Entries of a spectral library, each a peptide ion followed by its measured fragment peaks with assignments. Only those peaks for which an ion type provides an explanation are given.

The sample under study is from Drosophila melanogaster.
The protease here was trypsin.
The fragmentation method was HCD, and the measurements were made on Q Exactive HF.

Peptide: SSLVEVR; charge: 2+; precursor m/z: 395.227
	60.045   12 a1
	72.082   11 immonium V
	84.045   5 immonium E-H2O
	86.097   100 immonium L/I
	102.056   11 immonium E
	112.087   1 immonium R-NH3
	147.077   20 a2
	157.061   3 b2-H2O
	158.093   4 y1-NH3
	173.129   12 int. SL-CO
	175.072   13 b2
	175.119   14 y1
	183.113   5 int. SL-H2O
	185.165   13 int. LV-CO
	201.124   6 int. SL
	213.160   5 int. LV
	229.118   2 int. VE
	257.161   4 y2-NH3
	270.145   16 b3-H2O
	274.188   31 y2
	288.156   2 b3
	385.219   4 y3-H2O
	403.230   29 y3
	502.299   32 y4
	615.383   10 y5
Est. probability: 0.99

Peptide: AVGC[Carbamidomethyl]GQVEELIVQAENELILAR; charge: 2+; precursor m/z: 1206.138
	175.119   14 y1
	218.059   7 int. GC[Carbamidomethyl]
	228.135   3 b3
	246.156   13 y2
	346.116   11 int. C[Carbamidomethyl]GQ
	359.240   24 y3
	388.163   4 b4
	403.137   8 int. GC[Carbamidomethyl]GQ
	417.191   2 a5
	445.188   2 b5
	472.323   9 y4
	555.232   1 b6-H2O
	556.222   8 b6-NH3
	573.245   15 b6
	585.409   9 y5
	644.318   2 a7
	654.300   5 b7-H2O
	655.287   4 b7-NH3
	672.315   14 b7
	801.358   5 b8
	828.494   15 y7
	912.390   2 b9-H2O
	913.375   2 b9-NH3
	930.398   8 b9
	957.534   20 y8
	1025.477   4 b10-H2O
	1028.573   42 y9
	1043.483   14 b10
	1138.614   10 y10-H2O
	1139.601   15 y10-NH3
	1156.631   69 y10
	1255.702   100 y11
	1351.748   2 y12-NH3
	1368.785   61 y12
	1481.872   34 y13
	1610.913   33 y14
	1739.955   56 y15
	1822.003   1 y16-NH3
	1839.033   25 y16
	2024.096   7 y18
Est. probability: 0.99

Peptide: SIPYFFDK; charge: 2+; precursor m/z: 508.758
	84.082   6 immonium K-NH3
	86.097   95 immonium L/I
	120.081   100 immonium F
	129.103   6 y1-H2O
	130.087   3 y1-NH3
	136.076   8 immonium Y
	147.112   8 y1
	173.129   37 a2
	201.124   15 b2
	262.143   1 y2
	408.192   5 int. PYF
	408.702   5 y6^2
	409.206   10 y3
	556.275   8 y4
	719.342   8 y5
	816.400   8 y6
Est. probability: 0.99